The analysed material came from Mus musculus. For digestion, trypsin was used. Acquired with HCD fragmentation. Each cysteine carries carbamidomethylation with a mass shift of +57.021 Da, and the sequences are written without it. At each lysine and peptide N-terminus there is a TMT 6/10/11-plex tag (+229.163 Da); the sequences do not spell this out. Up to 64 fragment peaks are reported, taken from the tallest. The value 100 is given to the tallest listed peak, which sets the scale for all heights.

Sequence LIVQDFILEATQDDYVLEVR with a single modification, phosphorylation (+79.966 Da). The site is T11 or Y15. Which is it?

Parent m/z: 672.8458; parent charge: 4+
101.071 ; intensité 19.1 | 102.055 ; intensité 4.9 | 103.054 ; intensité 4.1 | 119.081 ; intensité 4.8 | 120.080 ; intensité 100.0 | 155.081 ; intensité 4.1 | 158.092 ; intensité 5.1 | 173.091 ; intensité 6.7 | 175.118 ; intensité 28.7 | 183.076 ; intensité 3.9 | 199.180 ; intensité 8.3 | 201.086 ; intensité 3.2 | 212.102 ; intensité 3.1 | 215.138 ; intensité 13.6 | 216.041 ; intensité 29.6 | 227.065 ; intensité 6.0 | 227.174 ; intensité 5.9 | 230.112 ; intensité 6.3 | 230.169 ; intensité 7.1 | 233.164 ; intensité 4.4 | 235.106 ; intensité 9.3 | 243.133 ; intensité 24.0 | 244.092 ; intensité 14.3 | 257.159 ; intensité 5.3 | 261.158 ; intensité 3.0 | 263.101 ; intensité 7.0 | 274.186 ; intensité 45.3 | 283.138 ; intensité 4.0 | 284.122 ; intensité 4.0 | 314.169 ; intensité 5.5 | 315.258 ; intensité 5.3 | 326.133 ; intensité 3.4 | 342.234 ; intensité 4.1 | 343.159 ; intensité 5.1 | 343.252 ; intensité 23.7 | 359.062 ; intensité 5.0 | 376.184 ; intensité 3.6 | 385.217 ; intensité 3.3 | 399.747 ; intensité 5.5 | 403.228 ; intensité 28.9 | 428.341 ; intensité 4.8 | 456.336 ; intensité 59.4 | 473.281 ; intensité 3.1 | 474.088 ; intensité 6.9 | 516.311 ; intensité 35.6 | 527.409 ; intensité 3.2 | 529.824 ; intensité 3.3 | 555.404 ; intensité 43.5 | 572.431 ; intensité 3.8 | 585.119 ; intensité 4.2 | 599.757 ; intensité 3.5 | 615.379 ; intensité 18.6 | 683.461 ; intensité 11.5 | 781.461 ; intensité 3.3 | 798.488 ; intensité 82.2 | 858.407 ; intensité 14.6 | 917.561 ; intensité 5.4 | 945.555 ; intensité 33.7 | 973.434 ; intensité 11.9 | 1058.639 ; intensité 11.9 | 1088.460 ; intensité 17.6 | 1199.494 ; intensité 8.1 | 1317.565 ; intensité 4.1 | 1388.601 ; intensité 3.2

The site is Y15, and the peptide is written LIVQDFILEATQDDY(ph)VLEVR. Ion(s) y6 at 858.407, y7 at 973.434 and y8 at 1088.460: match for Y15, no match for T11.

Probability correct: 99%
Peak annotations:
m/z 101.07: imm Q
m/z 102.06: imm E
m/z 120.08: imm F
m/z 155.08: internal AT-18
m/z 158.09: y1-17
m/z 173.09: internal AT
m/z 175.12: y1
m/z 183.08: internal EA-18
m/z 199.18: internal IL-28
m/z 201.09: internal EA
m/z 212.10: internal TQ-18
m/z 215.14: internal LE-28
m/z 216.04: imm Y(ph)
m/z 227.17: internal IL
m/z 230.11: internal TQ
m/z 230.17: intact tag
m/z 233.16: internal FI-28
m/z 235.11: internal DF-28
m/z 243.13: internal LE
m/z 244.09: internal QD
m/z 257.16: y2-17
m/z 261.16: internal FI
m/z 263.10: internal DF
m/z 274.19: y2
m/z 314.17: internal LEA
m/z 315.26: a1
m/z 343.16: internal VQD
m/z 343.25: b1
m/z 359.06: internal DY(ph)
m/z 376.18: internal DFI
m/z 385.22: y3-18
m/z 403.23: y3
m/z 428.34: a2
m/z 456.34: b2
m/z 474.09: internal DDY(ph)
m/z 516.31: y4
m/z 527.41: a3
m/z 555.40: b3
m/z 599.76: y9-18(2+)
m/z 615.38: y5
m/z 683.46: b4
m/z 781.46: b5-17
m/z 798.49: b5
m/z 858.41: y6
m/z 917.56: a6
m/z 945.56: b6
m/z 973.43: y7
m/z 1058.64: b7
m/z 1088.46: y8
m/z 1199.49: y9-17
m/z 1317.57: y10
m/z 1388.60: y11